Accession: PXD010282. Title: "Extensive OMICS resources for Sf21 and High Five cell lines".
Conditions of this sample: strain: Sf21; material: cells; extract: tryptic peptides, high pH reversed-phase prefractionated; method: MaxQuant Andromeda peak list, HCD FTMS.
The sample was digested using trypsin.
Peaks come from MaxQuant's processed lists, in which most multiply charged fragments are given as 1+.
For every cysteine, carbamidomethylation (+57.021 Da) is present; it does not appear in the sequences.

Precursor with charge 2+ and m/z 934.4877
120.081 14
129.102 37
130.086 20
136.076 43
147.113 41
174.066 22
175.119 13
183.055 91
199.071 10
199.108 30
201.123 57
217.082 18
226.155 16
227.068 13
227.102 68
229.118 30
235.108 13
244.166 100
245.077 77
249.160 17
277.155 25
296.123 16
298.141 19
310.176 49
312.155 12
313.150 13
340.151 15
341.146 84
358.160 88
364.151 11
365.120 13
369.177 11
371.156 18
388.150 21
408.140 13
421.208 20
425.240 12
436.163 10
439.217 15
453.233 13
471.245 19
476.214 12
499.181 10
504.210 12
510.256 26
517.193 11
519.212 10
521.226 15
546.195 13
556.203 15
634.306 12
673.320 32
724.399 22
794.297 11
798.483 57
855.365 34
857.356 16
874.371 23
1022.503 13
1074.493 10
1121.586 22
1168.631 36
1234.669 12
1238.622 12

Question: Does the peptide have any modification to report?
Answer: No modification to report.

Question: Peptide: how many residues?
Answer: It contains 16 residues.

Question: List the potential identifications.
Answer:
  EDLIYIVESQYASIPK (85%)
  EDLIYIVESQYSAIPK (5%)
More than one peptide fits the precursor and some of the fragments.

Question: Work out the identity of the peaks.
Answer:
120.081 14 ?
129.102 37 y(1)-H2O
130.086 20 y(1)-NH3
136.076 43 Y immonium
147.113 41 y(1)
174.066 22 ?
175.119 13 ?
183.055 91 ?
199.071 10 ?
199.108 30 ?
201.123 57 ?
217.082 18 a(2)
226.155 16 y(2)-H2O
227.068 13 b(2)-H2O
227.102 68 ?
229.118 30 ?
235.108 13 ?
244.166 100 y(2)
245.077 77 b(2)
249.160 17 ?
277.155 25 ?
296.123 16 ?
298.141 19 ?
310.176 49 ?
312.155 12 ?
313.150 13 ?
340.151 15 b(3)-H2O
341.146 84 ?
358.160 88 b(3)
364.151 11 ?
365.120 13 ?
369.177 11 ?
371.156 18 ?
388.150 21 ?
408.140 13 ?
421.208 20 ?
425.240 12 ?
436.163 10 ?
439.217 15 ?
453.233 13 b(4)-H2O
471.245 19 b(4)
476.214 12 ?
499.181 10 ?
504.210 12 ?
510.256 26 ?
517.193 11 ?
519.212 10 ?
521.226 15 ?
546.195 13 ?
556.203 15 ?
634.306 12 b(5)
673.320 32 ?
724.399 22 ?
794.297 11 ?
798.483 57 ?
855.365 34 ?
857.356 16 ?
874.371 23 ?
1022.503 13 ?
1074.493 10 ?
1121.586 22 y(10)
1168.631 36 ?
1234.669 12 y(11)
1238.622 12 ?